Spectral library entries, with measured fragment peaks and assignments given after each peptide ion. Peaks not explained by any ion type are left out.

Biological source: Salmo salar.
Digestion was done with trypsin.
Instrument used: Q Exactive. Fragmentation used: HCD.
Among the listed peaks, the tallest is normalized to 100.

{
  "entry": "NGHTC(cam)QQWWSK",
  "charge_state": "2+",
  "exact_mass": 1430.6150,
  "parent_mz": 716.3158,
  "moz": [101.071,110.071,129.102,130.086,147.113,159.092,195.088,216.134,234.144,239.113,289.098,291.119,292.104,309.130,420.224,606.309,621.774,630.780,707.315,707.802,809.302,826.321,1022.446,1123.490],
  "rel_int": [15.6,100.0,68.0,30.1,40.5,86.7,11.2,16.5,67.6,13.5,7.7,19.6,10.1,23.3,36.2,12.8,20.3,33.1,15.8,15.7,11.7,23.3,13.9,26.2],
  "annotation": ["imm. Q","imm. H","y1-H2O","y1-NH3","y1","imm. W","internal GH","y2-H2O","y2","internal HT","internal C(cam)Q","b3-H2O","b3-NH3","b3","y3","y4","y9-H2O 2+","y9 2+","prec-H2O 2+","prec-NH3 2+","b7-NH3","b7","y7","y8"]
}
P(correct): 99%